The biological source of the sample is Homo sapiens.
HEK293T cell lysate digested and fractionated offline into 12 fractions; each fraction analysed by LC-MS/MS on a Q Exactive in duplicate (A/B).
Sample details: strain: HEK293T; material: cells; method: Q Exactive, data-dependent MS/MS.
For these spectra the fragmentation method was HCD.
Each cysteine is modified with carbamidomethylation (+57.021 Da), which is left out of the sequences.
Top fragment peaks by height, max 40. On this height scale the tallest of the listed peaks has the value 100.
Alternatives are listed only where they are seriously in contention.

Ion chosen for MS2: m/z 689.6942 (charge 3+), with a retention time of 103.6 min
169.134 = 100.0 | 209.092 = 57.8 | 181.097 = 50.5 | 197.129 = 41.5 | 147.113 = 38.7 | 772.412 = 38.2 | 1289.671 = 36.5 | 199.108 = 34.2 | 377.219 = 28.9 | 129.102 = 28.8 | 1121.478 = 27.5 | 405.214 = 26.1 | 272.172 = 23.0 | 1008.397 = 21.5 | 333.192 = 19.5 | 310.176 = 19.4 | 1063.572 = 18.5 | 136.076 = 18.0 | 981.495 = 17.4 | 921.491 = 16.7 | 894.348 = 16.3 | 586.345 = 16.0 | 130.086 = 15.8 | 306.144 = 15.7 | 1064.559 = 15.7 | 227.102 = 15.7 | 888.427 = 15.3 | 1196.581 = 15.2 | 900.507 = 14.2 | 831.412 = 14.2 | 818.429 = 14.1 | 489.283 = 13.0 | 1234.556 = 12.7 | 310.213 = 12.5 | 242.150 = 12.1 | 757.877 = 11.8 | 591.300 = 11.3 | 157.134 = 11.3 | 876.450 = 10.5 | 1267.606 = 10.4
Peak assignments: 136.08 imm Y, 199.11 a2, 209.09 b2-H2O, 227.10 b2, 272.17 y2, 306.14 b3-H2O, 310.21 int PVI, 405.21 b4-H2O, 586.35 y4, 757.88 y12-NH3^2+, 772.41 y6, 900.51 y7, 1063.57 y8, 1289.67 y10
Suggested sequence: EPPVIQNPEYKGEWKPR
Match confidence: good
Other contenders: nothing close
Modified residues: none; Formula: C95H143N25O27; Intensity explained: 36%; Bond coverage: 7 of 16; Protein match: Calreticulin (CALR, P27797); Residues: 262-278; Protein's organism: Homo sapiens; Order not shown by the fragments: E1-P2, P3-N7, P8-E9, G12-E13, W14-K15, P16-R17